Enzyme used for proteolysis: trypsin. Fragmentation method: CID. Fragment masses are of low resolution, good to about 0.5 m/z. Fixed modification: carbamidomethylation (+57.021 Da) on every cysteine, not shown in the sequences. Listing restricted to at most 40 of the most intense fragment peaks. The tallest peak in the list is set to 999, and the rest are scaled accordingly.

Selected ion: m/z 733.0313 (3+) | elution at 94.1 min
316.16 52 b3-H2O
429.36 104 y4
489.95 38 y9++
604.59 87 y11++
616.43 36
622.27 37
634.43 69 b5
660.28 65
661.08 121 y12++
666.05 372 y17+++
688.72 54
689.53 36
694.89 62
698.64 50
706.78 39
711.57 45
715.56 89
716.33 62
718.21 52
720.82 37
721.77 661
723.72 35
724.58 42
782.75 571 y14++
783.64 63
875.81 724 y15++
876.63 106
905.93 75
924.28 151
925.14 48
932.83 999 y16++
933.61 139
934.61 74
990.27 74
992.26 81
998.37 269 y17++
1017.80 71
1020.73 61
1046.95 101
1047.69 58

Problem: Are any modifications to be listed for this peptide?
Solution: Modifications to report: none.

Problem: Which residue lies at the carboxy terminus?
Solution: It is lysine (K).

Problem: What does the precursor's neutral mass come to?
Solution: Take the m/z, subtract 1.00728, multiply what remains by 3, and you get 2196.072 Da.

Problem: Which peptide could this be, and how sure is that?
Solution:
1. DSMNWNEITQGIEHIPGKK - 0.99